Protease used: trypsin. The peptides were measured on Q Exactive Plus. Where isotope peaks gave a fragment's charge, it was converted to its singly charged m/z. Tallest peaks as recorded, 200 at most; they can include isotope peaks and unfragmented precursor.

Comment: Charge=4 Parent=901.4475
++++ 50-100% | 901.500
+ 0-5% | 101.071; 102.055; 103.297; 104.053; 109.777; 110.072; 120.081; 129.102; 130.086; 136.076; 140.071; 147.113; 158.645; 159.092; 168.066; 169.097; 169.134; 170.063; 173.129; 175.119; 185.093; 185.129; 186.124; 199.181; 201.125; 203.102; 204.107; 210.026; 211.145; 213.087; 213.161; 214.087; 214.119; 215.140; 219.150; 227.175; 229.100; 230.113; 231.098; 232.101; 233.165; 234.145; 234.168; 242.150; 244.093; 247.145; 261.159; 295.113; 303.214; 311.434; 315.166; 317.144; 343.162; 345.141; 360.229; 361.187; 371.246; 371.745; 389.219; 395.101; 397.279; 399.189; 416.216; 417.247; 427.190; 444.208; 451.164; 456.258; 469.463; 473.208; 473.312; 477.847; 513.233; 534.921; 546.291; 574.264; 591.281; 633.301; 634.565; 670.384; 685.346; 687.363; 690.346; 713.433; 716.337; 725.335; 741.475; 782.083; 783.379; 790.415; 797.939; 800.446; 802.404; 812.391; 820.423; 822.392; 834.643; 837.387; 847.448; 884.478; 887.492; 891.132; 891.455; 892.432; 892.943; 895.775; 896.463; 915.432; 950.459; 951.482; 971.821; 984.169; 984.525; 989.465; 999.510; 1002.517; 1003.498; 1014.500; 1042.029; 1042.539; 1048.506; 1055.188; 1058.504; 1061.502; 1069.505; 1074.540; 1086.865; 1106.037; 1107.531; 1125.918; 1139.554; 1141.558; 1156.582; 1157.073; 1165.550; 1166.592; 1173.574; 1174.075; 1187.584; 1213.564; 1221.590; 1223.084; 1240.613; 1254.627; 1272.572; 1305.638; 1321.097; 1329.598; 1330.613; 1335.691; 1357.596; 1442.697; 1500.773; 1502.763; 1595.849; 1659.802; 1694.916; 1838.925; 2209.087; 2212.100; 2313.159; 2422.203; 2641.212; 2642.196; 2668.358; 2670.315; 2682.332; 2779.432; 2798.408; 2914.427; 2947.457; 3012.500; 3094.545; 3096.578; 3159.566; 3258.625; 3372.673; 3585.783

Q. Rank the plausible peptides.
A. TENVFVDEPLIHATTYIPLM(ox)DNADSSPVVDKR (almost certain, 99%)

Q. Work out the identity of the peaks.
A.
* 102.055 = E immonium
* 104.053 = M immonium
* 110.072 = H immonium
* 120.081 = F immonium
* 136.076 = Y immonium
* 175.119 = y1
* 185.093 = int SP
* 186.124 = int NV-CO
* 199.181 = int LI-CO
* 203.102 = a2
* 204.107 = a2 iso1
* 211.145 = int PL
* 213.087 = b2-H2O
* 214.119 = int NV
* 219.150 = int VF-CO
* 227.175 = int LI
* 231.098 = b2
* 232.101 = b2 iso1
* 244.093 = int EN
* 247.145 = int VF
* 303.214 = y2
* 317.144 = a3
* 343.162 = int ENV
* 345.141 = b3
* 361.187 = int NVF
* 416.216 = a4
* 444.208 = b4
* 473.208 = int PLM(ox)D
* 591.281 = b5
* 690.346 = b6
* 713.433 = y6
* 716.337 = y13-H2O++
* 725.335 = y13++
* 820.423 = y22+++
* 887.492 = y8
* 971.821 = y26+++
* 1002.517 = y9
* 1173.574 = y21++
* 1174.075 = y21++ iso1
* 1221.590 = y22-NH3++
* 1240.613 = b11-NH3
* 1659.802 = y15
* 2209.087 = y20
* 2798.408 = y25
* 3012.500 = y27
* 3159.566 = y28
* 3258.625 = y29
* 3372.673 = y30

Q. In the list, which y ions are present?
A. y1, y2, y6, y8, y9, y13, y15, y20, y21, y22, y25, y26, y27, y28, y29 and y30.

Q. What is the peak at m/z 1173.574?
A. m/z 1173.574 is identified as y21++, representing the last 21 residues (HATTYIPLMDNADSSPVVDKR), charge 2+.

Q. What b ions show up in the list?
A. b2, b3, b4, b5 and b6.